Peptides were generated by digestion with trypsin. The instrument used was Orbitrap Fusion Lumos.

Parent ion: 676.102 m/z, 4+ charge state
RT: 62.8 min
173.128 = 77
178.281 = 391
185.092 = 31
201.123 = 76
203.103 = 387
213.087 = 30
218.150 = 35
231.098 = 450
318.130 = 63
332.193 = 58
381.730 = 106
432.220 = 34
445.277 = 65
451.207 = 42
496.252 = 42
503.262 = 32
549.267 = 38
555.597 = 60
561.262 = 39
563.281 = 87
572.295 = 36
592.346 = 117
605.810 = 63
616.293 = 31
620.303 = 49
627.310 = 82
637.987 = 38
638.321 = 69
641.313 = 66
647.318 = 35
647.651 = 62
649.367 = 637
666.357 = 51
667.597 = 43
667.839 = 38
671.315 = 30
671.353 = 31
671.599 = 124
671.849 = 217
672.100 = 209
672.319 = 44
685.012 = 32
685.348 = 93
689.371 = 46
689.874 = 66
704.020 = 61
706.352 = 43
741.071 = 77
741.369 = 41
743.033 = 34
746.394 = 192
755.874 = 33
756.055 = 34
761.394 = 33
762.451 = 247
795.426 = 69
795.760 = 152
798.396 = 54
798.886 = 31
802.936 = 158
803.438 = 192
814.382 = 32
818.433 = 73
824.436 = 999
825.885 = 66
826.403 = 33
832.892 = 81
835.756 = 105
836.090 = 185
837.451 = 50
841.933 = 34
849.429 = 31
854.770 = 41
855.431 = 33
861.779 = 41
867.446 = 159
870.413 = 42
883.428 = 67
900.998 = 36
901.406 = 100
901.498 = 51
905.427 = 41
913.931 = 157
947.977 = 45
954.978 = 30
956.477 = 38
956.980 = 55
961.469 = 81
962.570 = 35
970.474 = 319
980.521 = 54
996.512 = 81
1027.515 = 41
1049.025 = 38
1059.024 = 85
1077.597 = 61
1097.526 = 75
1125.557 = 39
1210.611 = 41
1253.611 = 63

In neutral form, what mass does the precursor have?
It comes to 2700.379 Da, via (m/z − 1.00728) × 4.

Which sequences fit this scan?
TESYTRYPVLNGDKDSIIGFINAK, near certain

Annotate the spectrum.
  218.150 y2
  332.193 y3
  445.277 y4
  592.346 y5
  649.367 y6
  762.451 y7
  381.730 y7++
  962.570 y9
  1077.597 y10
  689.371 y13++
  746.394 y14++
  802.936 y15++
  900.998 y17++
  741.071 y20+++
  795.426 y21+++
  824.436 y22+++
  867.446 y23+++
  231.098 b2
  318.130 b3
  901.406 b7
  451.207 b7++
  1097.526 b9
  549.267 b9++
  1210.611 b10
  605.810 b10++
  870.413 b15++
  913.931 b16++
  970.474 b17++
  647.318 b17+++
  685.012 b18+++
  704.020 b19+++
  201.123 y2-NH3
  213.087 b2-H2O
  905.427 b16-NH3++
  961.469 b17-H2O++
  203.103 a2
  671.599 p-H2O++++
  671.849 p-NH3++++
  647.651 b17+++ isotope
  672.100 p-NH3++++ isotope
  689.874 y13++ isotope
  795.760 y21+++ isotope
  803.438 y15++ isotope
  901.498 y17++ isotope

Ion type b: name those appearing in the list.
b2, b3, b7, b9, b10, b15, b16, b17, b18 and b19.

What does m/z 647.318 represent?
m/z 647.318 = b17+++; the first 17 residues (TESYTRYPVLNGDKDSI), charge 3+.